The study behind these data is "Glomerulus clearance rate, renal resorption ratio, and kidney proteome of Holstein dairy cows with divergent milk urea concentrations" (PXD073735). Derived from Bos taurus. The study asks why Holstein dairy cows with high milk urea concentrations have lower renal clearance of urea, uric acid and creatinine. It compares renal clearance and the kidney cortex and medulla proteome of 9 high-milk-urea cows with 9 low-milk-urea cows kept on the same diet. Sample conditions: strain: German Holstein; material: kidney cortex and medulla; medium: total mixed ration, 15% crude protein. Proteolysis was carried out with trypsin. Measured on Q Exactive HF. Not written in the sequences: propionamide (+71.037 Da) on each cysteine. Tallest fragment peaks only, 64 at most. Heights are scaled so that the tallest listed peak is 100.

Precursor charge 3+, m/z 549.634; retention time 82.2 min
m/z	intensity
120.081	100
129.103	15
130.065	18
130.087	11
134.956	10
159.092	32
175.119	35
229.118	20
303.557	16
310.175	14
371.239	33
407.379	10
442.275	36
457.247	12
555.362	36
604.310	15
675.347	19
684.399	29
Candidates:
* QEGLAFFGIELAPVR, 0.90
Modified residues: none | Molecular formula: C77H119N19O21 | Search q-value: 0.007 | Protein match: Pre-B-cell leukemia transcription factor-interacting protein 1 (PBXIP1, A6QLY7) | Species: Bos taurus
Fragment annotation: 120.081 = imm. F, 175.119 = y_1, 371.239 = y_3, 442.275 = y_4, 555.362 = y_5, 684.399 = y_6